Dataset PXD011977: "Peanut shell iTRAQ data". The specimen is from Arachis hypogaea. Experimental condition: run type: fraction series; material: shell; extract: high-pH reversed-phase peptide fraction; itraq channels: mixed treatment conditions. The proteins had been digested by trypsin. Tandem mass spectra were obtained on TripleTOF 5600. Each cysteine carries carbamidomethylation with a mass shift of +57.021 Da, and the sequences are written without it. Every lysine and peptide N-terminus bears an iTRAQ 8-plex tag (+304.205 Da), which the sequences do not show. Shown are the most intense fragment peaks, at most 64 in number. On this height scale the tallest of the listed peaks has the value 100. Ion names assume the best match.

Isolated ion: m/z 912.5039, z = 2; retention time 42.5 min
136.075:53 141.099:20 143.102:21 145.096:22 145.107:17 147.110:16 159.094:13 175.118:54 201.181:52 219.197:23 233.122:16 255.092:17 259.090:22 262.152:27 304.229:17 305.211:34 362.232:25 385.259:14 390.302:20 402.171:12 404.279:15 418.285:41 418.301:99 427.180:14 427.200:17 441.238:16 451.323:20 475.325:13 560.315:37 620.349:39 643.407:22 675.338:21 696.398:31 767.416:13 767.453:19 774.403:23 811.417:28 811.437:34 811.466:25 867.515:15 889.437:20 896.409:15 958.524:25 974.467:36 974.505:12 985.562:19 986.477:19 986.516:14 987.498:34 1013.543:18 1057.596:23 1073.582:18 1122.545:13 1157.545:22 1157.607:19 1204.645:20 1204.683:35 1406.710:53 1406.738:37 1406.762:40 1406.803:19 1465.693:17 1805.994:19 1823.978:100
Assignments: 175.118 (y1) | 305.211 (cleaved tag) | 385.259 (y3) | 390.302 (a1) | 418.301 (b1) | 620.349 (b3) | 767.416 (b4) | 811.437 (y7) | 958.524 (y8) | 985.562 (a6) | 1013.543 (b6) | 1057.596 (y9) | 1204.645 (y10) | 1406.710 (y12)
Rank 1: ISDFVFPSNQPLR
Assignment confidence: 0.99
Other contenders: none close
Modified residues: only the fixed ones
Chemical formula: C77[13C]7H130N21[15N]O23
Mass error: +2.6 ppm
Cleavages seen: 7 of 12
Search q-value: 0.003
Observed mass: 1822.993 Da
Peptide ends: one end was not made by the enzyme
Stretches of unproven order: S2-D3, P7-Q10, P11-L12